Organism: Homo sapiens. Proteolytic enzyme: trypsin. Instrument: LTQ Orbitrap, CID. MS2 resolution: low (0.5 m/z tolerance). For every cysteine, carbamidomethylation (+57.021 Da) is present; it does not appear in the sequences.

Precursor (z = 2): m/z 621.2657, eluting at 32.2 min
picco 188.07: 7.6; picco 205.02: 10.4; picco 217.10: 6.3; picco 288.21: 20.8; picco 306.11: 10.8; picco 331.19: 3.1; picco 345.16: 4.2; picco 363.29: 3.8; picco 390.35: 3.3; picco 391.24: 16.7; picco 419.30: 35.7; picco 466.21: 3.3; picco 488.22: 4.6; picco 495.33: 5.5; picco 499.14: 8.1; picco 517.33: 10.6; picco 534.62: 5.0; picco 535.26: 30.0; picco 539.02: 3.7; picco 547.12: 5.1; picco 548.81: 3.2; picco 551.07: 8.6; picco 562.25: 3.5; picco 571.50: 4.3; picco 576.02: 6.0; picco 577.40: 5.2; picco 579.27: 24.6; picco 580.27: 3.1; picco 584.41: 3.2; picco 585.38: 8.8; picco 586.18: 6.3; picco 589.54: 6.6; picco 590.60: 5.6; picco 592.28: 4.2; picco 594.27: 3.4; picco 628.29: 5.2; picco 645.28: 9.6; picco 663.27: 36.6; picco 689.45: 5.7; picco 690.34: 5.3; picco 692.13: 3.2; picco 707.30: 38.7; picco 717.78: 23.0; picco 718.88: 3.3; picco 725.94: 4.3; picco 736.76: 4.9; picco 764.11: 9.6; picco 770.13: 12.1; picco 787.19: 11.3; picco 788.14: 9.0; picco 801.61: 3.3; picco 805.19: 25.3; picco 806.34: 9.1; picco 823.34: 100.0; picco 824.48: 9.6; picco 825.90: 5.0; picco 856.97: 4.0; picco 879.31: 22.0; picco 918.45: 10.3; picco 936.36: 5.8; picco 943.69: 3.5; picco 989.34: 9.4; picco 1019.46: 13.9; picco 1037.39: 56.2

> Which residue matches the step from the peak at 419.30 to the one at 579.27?
Taking the difference yields 159.97, in agreement with cysteine (C) with carbamidomethylation, residue mass 160.03.

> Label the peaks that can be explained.
y1: 205.02
y3: 363.29
y5: 535.26
y6: 663.27
y7: 823.34
b4: 419.30
b5: 579.27
b6: 707.30
b8: 879.31
b10: 1037.39
y1-NH3: 188.07
y3-H2O: 345.16
y6-H2O: 645.28
y7-H2O: 805.19
y9-H2O: 989.34
b2-H2O: 217.10
b10-H2O: 1019.46
a4: 391.24
b3-H2O or y2-H2O: 288.21
y2 or b3: 306.11
b9-H2O or y8-H2O: 918.45
b5 isotope: 580.27
y7-H2O isotope: 806.34
y7 isotope: 824.48

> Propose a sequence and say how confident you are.
FSAICQGDGTW (confidence 99%)